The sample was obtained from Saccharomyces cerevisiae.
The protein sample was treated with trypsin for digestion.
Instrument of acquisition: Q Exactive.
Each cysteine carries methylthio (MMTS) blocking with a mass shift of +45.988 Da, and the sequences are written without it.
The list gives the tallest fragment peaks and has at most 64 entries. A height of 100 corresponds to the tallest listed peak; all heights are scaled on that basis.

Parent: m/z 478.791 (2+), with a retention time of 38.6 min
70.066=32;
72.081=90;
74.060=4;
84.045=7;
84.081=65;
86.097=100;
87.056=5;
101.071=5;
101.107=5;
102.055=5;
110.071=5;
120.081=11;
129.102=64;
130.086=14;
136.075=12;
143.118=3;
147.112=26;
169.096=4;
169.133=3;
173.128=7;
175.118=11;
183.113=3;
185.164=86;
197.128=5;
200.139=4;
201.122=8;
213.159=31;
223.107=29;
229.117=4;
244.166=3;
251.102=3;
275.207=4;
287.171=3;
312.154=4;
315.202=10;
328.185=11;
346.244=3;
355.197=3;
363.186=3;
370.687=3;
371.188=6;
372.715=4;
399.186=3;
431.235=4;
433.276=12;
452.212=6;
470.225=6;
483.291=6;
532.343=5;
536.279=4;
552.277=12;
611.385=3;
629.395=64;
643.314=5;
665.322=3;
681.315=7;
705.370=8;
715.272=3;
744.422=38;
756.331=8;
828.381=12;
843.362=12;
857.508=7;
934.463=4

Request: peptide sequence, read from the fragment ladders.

Taking the precursor at m/z 478.791 with its charge of 2+, we get a neutral mass of 955.567 Da.

Stepping through the y ions from the C-terminus, beginning from water plus a proton (19.018):
y1 147.112: +128.094 = K
y2 275.207: +128.095 = K
y3 346.244: +71.037 = A
y4 433.276: +87.032 = S
y5 532.343: +99.067 = V
y6 629.395: +97.052 = P
y7 744.422: +115.027 = D
y8 857.508: +113.086 = L/I
Taking the last y ion from MH+ leaves 99.07 = V

b ladder from the N-terminus, baseline proton = 1.007:
b2 213.159: +212.152 = perhaps L/I + V (order unknown)
b3 328.185: +115.026 = D

VLDPVSAKK matches; calculated mass 955.570 Da. The mass differences alone cannot distinguish L from I.

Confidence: very high
Assignments: imm P (70.066), imm V (72.081), imm K-NH3 (84.081), imm L/I (86.097), imm K (101.107), y_1-H2O (129.102), y_1-NH3 (130.086), y_1 (147.112), int(PV-CO) (169.133), a_2 (185.164), int(PV) (197.128), int(AK) (200.139), int(LD-CO) (201.122), b_2 (213.159), int(LD) (229.117), y_2 (275.207), int(SAK) (287.171), int(DPV) (312.154), y_6++ (315.202), b_3 (328.185), y_3 (346.244), int(PVSA) (355.197), y_7++ (372.715), int(DPVS) (399.186), y_4 (433.276), int(PVSAK) (483.291), y_5 (532.343), y_6-H2O (611.385), y_6 (629.395), y_7 (744.422), y_8 (857.508)